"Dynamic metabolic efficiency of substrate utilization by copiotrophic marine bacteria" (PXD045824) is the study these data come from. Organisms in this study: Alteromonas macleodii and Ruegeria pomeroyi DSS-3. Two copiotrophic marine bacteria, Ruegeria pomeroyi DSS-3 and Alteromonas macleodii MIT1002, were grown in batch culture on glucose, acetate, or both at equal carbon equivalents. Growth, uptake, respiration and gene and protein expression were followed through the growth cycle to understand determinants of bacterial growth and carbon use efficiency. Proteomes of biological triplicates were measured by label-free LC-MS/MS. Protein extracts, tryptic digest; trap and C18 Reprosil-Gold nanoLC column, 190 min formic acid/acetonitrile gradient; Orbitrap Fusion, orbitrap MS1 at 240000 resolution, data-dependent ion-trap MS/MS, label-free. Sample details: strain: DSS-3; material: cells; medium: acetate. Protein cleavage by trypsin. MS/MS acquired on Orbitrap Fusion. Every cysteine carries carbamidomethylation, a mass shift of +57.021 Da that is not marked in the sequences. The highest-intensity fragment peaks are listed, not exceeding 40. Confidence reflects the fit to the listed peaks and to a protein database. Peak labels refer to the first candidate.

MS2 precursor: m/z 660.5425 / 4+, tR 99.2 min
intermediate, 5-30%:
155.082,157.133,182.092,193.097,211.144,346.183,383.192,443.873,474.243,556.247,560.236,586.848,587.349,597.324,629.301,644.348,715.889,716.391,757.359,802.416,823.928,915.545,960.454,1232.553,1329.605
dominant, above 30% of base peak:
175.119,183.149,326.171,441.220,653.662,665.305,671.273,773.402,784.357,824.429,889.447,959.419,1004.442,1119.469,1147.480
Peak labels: 183.15 internal PI-CO | 1119.47 y9 | 665.31 y11 2+ | 441.22 y3 | 1004.44 y8 | 671.27 y5 | 1147.48 b11 | 175.12 y1 | 959.42 b9 | 784.36 y6 | 326.17 internal PID | 556.25 y4 | 443.87 y11 3+ | 211.14 internal PI | 560.24 y9 2+ | 1232.55 y10 | 383.19 internal PIDG | 629.30 b6 | 757.36 b7 | 1329.61 y11
Leading candidate: SGISHFQSDMGYPIDGYLDDHER
Probability: 99%
Close rivals: none
Precursor error: +0.6 ppm; Intensity explained: 61%; Backbone bonds with an ion: 13 of 22; Protein: Peptidoglycan binding-like domain-containing protein (SPO2746, Q5LPV3); Neutral mass: 2638.141 Da